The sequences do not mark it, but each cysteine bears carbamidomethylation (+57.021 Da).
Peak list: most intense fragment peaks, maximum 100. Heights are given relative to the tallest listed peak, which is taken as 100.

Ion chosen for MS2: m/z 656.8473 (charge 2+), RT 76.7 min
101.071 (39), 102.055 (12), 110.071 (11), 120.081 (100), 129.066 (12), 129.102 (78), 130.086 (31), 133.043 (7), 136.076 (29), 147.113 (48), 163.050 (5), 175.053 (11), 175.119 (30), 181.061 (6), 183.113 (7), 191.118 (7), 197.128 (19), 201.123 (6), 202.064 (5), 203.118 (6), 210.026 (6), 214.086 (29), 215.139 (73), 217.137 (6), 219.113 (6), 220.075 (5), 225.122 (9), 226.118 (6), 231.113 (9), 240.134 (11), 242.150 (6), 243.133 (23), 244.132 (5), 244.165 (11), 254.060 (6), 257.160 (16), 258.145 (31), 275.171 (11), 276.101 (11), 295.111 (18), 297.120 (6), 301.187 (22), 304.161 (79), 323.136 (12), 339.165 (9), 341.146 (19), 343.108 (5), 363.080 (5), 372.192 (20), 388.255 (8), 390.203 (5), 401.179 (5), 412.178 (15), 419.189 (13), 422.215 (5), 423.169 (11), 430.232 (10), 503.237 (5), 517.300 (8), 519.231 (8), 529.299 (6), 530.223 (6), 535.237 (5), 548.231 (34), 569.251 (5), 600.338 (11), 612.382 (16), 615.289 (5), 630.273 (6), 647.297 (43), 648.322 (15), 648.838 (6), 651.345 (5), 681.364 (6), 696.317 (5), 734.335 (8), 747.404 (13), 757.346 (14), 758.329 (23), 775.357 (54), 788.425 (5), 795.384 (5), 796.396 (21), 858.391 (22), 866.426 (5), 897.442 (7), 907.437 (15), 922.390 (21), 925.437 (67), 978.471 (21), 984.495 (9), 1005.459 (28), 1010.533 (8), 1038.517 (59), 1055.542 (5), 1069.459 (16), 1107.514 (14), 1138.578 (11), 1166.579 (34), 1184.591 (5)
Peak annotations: {"imm Q": 101.07, "imm E": 102.06, "y1-H2O": 129.10, "y1-NH3": 130.09, "y1": 147.11, "y2-H2O": 257.16, "y2-NH3": 258.15, "y2": 275.17, "b3-H2O": 323.14, "b3": 341.15, "y3": 388.26, "int. RDE": 401.18, "b4": 412.18, "y4": 517.30, "b6": 681.36, "y6": 788.43, "b7": 796.40, "a8": 897.44, "b8": 925.44, "b9": 1038.52, "a10": 1138.58, "b10": 1166.58}
Sequence: (pyro)-QTQALRDELQK (prob. 0.99)
Mods: cyclisation to pyroglutamate on the N-terminus
Chemical formula: C55H93N17O20
Theoretical neutral mass: 1311.6783 Da
Precursor error: +1.3 ppm
Intensity explained: 32%
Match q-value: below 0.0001
Protein's organism: Mus musculus
Precursor neutral mass: 1311.680 Da

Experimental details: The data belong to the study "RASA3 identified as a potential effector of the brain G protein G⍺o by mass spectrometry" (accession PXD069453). The sample was taken from Mus musculus. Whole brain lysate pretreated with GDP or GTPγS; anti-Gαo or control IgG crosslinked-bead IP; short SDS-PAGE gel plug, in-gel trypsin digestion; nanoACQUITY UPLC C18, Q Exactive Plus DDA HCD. The sample: material: whole brain lysate immunoprecipitate; treatment: anti-Gαo IP, GTPγS; dose: 100 µM nucleotide; extract: gel plug in-gel tryptic digest. The proteins had been digested by trypsin. Measured on Q Exactive Plus.